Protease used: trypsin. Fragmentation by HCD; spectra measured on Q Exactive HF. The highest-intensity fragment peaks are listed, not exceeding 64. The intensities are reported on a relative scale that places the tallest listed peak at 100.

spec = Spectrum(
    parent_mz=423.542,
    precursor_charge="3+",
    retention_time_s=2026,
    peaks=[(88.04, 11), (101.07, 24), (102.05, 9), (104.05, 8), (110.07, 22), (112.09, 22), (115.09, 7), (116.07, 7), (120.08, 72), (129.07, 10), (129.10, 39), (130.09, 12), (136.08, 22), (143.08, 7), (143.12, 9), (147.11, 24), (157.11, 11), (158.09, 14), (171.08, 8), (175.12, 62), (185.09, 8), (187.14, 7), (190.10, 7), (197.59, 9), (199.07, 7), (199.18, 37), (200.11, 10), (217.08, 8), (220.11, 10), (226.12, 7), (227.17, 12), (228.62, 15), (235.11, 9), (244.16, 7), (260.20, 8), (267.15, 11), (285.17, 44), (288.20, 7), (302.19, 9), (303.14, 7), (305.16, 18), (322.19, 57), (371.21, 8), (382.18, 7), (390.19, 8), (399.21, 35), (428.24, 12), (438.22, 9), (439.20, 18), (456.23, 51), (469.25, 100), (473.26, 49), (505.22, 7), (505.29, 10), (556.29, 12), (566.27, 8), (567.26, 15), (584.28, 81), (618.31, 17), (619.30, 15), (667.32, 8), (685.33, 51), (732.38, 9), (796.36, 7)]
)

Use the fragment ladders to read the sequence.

Since the precursor at m/z 423.542 has charge 3+, its neutral mass is 1267.604 Da.

Starting from water plus a proton (19.018), the y series reads from the C-terminus:
y1 175.12: +156.10 = R
y2 322.19: +147.07 = F
y3 469.25: +147.06 = F
Whole peptide (MH+) minus the last y ion: 799.36 = a gap, left open

Series: b; read from: N-terminus; start: a proton (1.007):
b2 285.17: +284.16 = a gap consistent with Q + R
b3 399.21: +114.04 = N
b4 456.23: +57.02 = G
b5 584.28: +128.05 = Q
b6 685.33: +101.05 = T

b 685.33 plus y 469.25 differs from the neutral mass plus two protons by 115.04 = D

These steps get as far as [284.16]NGQTDFFR, leaving the gaps open.

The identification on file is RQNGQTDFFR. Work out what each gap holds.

284.16 = RQ (calculated 284.160)
Its calculated mass is 1267.606 Da, and the precursor gives 1267.604.

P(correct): 99%
Annotated peaks: 88.04 immonium D, 101.07 immonium Q, 112.09 immonium R-NH3, 120.08 immonium F, 157.11 y1-H2O, 158.09 y1-NH3, 175.12 y1, 199.07 internal TD-H2O, 200.11 b3++, 217.08 internal TD, 220.11 b4-NH3++, 228.62 b4++, 285.17 b2, 305.16 y2-NH3, 322.19 y2, 371.21 a3, 382.18 b3-NH3, 399.21 b3, 428.24 a4, 438.22 b4-H2O, 439.20 b4-NH3, 456.23 b4, 469.25 y3, 556.29 a5, 566.27 y4-H2O, 567.26 b5-NH3, 584.28 b5, 685.33 b6, 796.36 y6-NH3